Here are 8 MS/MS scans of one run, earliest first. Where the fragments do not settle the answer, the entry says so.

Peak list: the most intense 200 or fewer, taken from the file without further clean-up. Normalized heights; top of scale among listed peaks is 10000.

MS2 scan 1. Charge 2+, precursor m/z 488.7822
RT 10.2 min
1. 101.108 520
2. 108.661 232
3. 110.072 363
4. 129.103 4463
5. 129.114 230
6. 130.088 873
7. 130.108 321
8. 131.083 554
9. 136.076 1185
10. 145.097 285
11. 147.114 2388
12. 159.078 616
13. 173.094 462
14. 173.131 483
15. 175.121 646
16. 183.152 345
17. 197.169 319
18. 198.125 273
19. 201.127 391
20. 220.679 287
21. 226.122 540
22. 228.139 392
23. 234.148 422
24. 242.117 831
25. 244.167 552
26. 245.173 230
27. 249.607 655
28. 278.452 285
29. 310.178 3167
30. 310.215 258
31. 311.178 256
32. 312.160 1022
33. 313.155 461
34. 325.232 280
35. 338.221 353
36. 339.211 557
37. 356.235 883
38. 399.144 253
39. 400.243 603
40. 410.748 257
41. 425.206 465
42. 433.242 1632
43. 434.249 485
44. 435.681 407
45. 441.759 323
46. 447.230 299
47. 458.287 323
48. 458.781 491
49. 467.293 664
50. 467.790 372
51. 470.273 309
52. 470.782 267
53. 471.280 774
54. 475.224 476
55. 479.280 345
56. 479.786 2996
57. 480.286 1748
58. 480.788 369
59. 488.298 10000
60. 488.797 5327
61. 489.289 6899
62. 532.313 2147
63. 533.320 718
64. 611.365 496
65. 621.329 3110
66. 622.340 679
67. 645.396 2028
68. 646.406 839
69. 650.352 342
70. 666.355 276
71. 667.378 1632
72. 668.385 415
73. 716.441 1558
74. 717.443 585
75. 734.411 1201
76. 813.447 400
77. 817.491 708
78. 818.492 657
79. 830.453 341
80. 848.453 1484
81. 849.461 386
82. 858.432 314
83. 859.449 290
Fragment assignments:
147.11: y1
310.18: y2
425.21: y3
621.33: y5
734.41: y6
848.45: y7
356.24: b3
667.38: b6
830.45: b7
129.10: y1-H2O
130.09: y1-NH3
226.12: b2-NH3
338.22: b3-H2O
339.21: b3-NH3
650.35: b6-NH3
101.11: a1
310.22: internal LPV
312.16: internal PVD
475.22: internal PVDY
136.08: Imm-Y
130.11: y1-H2O isotope
668.39: b6 isotope
849.46: y7 isotope
Interpretation: KNLPVDYK (0.99)

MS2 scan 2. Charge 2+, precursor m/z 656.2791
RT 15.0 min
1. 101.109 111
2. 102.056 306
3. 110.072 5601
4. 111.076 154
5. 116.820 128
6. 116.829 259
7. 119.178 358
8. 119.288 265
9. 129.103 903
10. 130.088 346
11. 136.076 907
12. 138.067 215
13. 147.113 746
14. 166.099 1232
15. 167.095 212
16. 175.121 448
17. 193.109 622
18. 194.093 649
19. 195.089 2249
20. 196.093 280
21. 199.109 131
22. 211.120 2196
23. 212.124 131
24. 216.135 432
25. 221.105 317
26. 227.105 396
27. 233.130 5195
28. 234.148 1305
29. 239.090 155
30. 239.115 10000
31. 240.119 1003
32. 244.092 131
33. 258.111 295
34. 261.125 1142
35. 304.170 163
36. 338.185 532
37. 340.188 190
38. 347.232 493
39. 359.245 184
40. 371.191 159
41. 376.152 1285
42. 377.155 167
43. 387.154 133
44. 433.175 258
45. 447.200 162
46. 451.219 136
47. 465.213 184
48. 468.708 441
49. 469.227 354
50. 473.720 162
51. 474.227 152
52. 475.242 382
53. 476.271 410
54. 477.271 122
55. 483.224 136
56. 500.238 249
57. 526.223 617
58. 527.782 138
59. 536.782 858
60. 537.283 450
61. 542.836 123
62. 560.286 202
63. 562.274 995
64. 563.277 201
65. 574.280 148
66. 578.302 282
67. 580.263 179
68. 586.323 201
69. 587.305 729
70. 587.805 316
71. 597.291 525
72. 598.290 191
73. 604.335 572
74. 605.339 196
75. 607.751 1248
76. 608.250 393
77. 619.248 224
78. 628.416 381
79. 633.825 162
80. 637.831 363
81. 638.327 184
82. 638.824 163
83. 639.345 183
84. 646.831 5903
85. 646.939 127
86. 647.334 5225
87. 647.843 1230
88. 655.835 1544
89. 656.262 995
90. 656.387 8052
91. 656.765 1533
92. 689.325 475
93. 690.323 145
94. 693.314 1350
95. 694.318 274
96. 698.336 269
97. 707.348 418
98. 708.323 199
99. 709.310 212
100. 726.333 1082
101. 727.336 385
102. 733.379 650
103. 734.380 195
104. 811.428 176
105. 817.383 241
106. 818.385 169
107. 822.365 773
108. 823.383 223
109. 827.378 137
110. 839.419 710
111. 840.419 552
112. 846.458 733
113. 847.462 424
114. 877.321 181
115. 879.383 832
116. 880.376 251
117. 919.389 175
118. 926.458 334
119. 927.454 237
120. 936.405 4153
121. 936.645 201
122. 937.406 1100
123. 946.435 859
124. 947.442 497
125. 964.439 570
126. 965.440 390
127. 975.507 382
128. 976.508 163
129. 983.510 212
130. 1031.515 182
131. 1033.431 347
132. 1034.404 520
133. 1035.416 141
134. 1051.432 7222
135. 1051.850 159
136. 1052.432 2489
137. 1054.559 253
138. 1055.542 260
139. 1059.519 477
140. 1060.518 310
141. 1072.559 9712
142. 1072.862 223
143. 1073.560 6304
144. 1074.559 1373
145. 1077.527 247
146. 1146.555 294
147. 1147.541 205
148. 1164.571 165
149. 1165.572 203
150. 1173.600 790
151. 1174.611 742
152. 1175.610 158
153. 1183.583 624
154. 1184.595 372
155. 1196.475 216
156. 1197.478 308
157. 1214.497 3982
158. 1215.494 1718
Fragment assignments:
175.12: y1
338.19: y2
475.24: y3
562.27: y4
693.31: y5
822.37: y6
879.38: y7
936.41: y8
468.71: y8++
1051.43: y9
526.22: y9++
1214.50: y10
607.75: y10++
261.13: b2
376.15: b3
433.18: b4
619.25: b6
919.39: y8-NH3
1033.43: y9-H2O
1034.40: y9-NH3
1196.48: y10-H2O
1197.48: y10-NH3
233.13: a2
244.09: internal GGE
102.06: Imm-E
110.07: Imm-H
136.08: Imm-Y
111.08: Imm-H isotope
377.16: b3 isotope
563.28: y4 isotope
608.25: y10++ isotope
694.32: y5 isotope
937.41: y8 isotope
1052.43: y9 isotope
1215.49: y10 isotope
Interpretation: PYDGGEMSHYR (0.99)

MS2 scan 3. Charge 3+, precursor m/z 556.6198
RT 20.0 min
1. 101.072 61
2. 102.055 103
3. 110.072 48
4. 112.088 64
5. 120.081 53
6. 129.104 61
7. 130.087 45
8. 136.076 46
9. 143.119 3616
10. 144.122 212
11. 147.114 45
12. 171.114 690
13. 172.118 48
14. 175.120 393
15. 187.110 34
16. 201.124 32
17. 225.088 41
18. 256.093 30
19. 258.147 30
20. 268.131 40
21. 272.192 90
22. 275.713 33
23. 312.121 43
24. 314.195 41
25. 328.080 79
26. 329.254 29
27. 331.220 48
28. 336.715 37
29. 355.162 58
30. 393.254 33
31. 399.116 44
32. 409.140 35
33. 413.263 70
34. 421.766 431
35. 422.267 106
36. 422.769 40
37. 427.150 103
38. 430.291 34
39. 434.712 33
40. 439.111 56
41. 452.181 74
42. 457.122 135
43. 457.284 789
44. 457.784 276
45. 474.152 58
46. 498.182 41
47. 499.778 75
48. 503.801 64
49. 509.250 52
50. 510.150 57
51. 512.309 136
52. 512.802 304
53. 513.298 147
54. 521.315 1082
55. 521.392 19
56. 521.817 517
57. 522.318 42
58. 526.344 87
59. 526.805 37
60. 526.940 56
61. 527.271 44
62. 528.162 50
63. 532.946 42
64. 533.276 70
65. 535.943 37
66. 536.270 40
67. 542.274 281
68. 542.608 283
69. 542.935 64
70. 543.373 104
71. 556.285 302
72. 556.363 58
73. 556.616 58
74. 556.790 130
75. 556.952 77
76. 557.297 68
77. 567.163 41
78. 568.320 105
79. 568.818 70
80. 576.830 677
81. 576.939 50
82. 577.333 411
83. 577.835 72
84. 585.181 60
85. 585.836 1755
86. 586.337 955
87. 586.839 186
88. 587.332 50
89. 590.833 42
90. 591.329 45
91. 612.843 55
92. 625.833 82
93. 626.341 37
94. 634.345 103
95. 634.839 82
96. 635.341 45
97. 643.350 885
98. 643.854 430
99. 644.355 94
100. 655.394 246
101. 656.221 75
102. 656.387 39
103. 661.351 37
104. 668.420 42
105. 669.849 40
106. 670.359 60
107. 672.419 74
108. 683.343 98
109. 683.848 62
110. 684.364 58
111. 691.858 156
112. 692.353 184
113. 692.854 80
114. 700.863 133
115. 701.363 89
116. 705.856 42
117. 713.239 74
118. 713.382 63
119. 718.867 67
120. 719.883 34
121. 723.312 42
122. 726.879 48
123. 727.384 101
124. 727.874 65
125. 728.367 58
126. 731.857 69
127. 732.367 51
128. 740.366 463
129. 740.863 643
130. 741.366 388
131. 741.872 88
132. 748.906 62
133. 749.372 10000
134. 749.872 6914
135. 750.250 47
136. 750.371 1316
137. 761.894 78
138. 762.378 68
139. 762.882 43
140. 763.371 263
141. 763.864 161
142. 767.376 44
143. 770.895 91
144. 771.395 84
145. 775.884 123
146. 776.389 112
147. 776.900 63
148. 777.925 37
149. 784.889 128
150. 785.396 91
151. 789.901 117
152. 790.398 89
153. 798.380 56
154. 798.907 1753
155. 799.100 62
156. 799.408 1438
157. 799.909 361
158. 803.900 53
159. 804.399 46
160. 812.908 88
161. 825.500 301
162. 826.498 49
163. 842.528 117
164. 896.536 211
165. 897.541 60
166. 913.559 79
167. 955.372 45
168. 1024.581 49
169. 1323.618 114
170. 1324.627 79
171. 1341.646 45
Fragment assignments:
175.12: y1
331.22: y2
430.29: y3
543.37: y4
272.19: y4++
672.42: y5
336.72: y5++
393.25: y6++
842.53: y7
421.77: y7++
913.56: y8
457.28: y8++
521.32: y9++
585.84: y10++
643.35: y11++
691.86: y12++
749.37: y13++
798.91: y14++
171.11: b2
498.18: b5
314.20: y2-NH3
413.26: y3-NH3
526.34: y4-NH3
655.39: y5-NH3
825.50: y7-NH3
896.54: y8-NH3
512.31: y9-H2O++
512.80: y9-NH3++
576.83: y10-H2O++
634.35: y11-H2O++
634.84: y11-NH3++
683.34: y12-NH3++
740.37: y13-H2O++
740.86: y13-NH3++
789.90: y14-H2O++
268.13: b3-H2O
143.12: a2
258.15: a3
556.62: precursor+++
312.12: internal VDD(-18.01)
328.08: internal DD(-18.01)D
427.15: internal VDD(-18.01)D
457.12: internal DD(-18.01)DE
101.07: Imm-Q
102.06: Imm-E
112.09: Imm-R-NH3
144.12: a2 isotope
172.12: b2 isotope
422.27: y7++ isotope
422.77: y7++ 2nd isotope
457.78: y8++ isotope
521.82: y9++ isotope
522.32: y9++ 2nd isotope
556.95: precursor+++ isotope
577.33: y10-H2O++ isotope
577.84: y10-H2O++ 2nd isotope
586.34: y10++ isotope
586.84: y10++ 2nd isotope
635.34: y11-NH3++ isotope
643.85: y11++ isotope
644.36: y11++ 2nd isotope
683.85: y12-NH3++ isotope
692.35: y12++ isotope
692.85: y12++ 2nd isotope
741.37: y13-NH3++ isotope
741.87: y13-NH3++ 2nd isotope
749.87: y13++ isotope
750.37: y13++ 2nd isotope
790.40: y14-H2O++ isotope
799.41: y14++ isotope
799.91: y14++ 2nd isotope
826.50: y7-NH3 isotope
897.54: y8-NH3 isotope
Interpretation: AVDD(-18.01)DEQAGIEIVRR (0.35); or AVD(-18.01)DDEQAGIEIVRR (0.35); or AVDDD(-18.01)EQAGIEIVRR (0.15)
The doubt is over which residue is modified.

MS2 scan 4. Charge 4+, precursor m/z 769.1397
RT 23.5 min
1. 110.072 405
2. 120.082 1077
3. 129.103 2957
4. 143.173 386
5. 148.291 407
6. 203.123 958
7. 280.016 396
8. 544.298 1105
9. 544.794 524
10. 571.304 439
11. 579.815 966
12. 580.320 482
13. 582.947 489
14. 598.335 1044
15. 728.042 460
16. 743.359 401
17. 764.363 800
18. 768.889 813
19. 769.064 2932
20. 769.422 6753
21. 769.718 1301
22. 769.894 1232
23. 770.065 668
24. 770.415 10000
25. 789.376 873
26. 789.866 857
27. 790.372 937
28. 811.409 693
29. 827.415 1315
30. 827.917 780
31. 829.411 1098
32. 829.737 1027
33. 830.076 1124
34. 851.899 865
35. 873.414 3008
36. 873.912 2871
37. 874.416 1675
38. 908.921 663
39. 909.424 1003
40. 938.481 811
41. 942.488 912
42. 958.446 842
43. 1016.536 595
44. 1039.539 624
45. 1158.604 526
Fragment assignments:
873.41: y18++
908.92: y19++
958.45: y20++
1016.54: b10
544.30: b11++
1158.60: b12
579.82: b12++
571.30: b6-NH3
120.08: Imm-F
580.32: b12++ isotope
873.91: y18++ isotope
874.42: y18++ 2nd isotope
909.42: y19++ isotope
Interpretation: KSTVATPPSFAAVAPAPATAPAATSEPQKAEA with a calcium ion in place of two protons (+37.947 Da); the site is not settled (0.40)

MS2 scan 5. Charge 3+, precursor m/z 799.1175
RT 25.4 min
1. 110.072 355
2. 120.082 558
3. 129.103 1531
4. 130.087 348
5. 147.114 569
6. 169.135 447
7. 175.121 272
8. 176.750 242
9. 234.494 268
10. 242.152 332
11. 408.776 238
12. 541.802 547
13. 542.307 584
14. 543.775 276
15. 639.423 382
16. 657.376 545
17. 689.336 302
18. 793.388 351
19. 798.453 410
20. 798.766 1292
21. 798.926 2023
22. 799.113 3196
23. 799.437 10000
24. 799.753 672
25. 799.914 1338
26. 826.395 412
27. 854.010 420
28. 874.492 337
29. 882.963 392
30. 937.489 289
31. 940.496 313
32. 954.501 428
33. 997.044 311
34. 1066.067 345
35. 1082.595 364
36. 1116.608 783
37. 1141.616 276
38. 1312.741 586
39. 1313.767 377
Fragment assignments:
147.11: y1
874.49: y8
1116.61: y10
1312.74: y12
242.15: b3
689.34: b6
826.40: b7
954.50: b8
1082.60: b9
541.80: b9++
882.96: b15++
129.10: y1-H2O
130.09: y1-NH3
1066.07: b19-H2O++
110.07: Imm-H
120.08: Imm-F
542.31: b9++ isotope
Interpretation: LGAFHYHKKPVEIDELLGTVK selected as M+1 (0.90)

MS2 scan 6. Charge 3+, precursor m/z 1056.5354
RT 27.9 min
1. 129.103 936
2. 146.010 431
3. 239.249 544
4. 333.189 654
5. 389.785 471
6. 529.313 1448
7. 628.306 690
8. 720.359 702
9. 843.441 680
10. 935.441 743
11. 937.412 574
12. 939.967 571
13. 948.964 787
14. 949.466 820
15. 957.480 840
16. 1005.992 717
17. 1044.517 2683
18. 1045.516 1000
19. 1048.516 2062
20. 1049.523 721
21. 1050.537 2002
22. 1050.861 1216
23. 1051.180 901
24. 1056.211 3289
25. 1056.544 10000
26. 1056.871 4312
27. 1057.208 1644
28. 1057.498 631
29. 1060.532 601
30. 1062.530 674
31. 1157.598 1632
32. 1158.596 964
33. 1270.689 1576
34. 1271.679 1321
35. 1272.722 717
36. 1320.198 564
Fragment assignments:
333.19: y3
529.31: y5
843.44: y8
957.48: y9
1044.52: y10
1157.60: y11
1270.69: y12
1060.53: y20++
628.31: b6
935.44: b9
1048.52: b10
1005.99: b19++
1062.53: b20++
1050.54: precursor-H2O+++
1045.52: y10 isotope
1049.52: b10 isotope
1158.60: y11 isotope
Interpretation: EVGRADGSYIKFDSN(+0.98)SAVLLSNQGEPVGTR (0.45); or EVGRADGSYIKFDSNSAVLLSNQGEPVGTR selected as M+1 (0.30)
The extra dalton could be deamidation or an isotope peak.

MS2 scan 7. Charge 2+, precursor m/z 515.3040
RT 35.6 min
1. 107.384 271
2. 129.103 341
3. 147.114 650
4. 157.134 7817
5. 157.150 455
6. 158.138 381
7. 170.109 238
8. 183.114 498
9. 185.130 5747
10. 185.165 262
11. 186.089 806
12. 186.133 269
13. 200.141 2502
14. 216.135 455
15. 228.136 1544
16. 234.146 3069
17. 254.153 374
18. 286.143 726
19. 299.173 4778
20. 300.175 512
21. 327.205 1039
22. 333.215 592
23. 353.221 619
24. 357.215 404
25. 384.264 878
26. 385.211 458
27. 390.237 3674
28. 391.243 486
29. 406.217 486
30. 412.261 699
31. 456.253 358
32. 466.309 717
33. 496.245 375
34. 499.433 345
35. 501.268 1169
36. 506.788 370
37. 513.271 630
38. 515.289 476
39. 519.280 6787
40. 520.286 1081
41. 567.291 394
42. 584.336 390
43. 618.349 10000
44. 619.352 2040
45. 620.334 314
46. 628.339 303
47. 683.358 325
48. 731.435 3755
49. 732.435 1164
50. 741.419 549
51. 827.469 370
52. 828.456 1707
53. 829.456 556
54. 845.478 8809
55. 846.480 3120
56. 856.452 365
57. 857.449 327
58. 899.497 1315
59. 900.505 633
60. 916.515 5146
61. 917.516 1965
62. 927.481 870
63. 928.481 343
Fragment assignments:
147.11: y1
234.15: y2
333.22: y3
390.24: y4
519.28: y5
618.35: y6
731.44: y7
845.48: y8
916.52: y9
185.13: b2
299.17: b3
412.26: b4
129.10: y1-H2O
216.14: y2-H2O
501.27: y5-H2O
357.22: y7-H2O++
827.47: y8-H2O
828.46: y8-NH3
899.50: y9-NH3
157.13: a2
384.26: a4
506.79: precursor-NH3++
186.09: internal AN
200.14: internal NL-CO
228.14: internal NL
286.14: internal VEG
327.21: internal NLV
385.21: internal VEGV
158.14: a2 isotope
186.13: b2 isotope
300.18: b3 isotope
391.24: y4 isotope
520.29: y5 isotope
619.35: y6 isotope
732.44: y7 isotope
829.46: y8-NH3 isotope
846.48: y8 isotope
900.51: y9-NH3 isotope
917.52: y9 isotope
Interpretation: LANLVEGVSK (0.99)

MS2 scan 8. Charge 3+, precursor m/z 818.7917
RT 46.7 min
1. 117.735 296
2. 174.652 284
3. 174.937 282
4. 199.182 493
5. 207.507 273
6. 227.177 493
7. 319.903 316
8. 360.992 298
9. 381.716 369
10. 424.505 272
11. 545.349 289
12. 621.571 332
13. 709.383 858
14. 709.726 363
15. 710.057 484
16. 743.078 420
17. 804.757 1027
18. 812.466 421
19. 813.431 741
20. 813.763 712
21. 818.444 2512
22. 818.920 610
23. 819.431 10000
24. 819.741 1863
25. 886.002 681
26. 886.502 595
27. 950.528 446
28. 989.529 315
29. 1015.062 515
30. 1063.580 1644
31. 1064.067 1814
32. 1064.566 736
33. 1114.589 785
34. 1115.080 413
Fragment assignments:
545.35: y5
812.47: y15++
886.00: y16++
950.53: y17++
1015.06: y18++
1063.58: y19++
709.38: y19+++
227.18: b2
199.18: a2
886.50: y16++ isotope
Interpretation: LLTPEEFGDIILRAQPDGSLLR selected as M+1 (0.90)

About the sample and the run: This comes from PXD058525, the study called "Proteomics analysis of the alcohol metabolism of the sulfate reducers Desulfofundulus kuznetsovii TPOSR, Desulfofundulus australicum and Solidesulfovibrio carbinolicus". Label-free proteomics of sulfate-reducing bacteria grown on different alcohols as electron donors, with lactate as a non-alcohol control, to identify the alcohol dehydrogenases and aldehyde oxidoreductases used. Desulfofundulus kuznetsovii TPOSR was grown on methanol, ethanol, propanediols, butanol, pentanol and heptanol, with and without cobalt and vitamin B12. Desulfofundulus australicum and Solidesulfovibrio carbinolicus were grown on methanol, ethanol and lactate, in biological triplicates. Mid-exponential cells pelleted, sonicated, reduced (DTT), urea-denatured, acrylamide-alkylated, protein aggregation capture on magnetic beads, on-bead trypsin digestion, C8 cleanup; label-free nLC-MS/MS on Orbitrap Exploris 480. The sample: material: cells; genotype: wild type; treatment: electron donor: ethanol; dose: 20 mM; medium: sulfate basal medium with cobalt and vitamin B12; time: mid-exponential phase. Protein cleavage by trypsin. Run on Orbitrap Exploris 480, fragmented with HCD.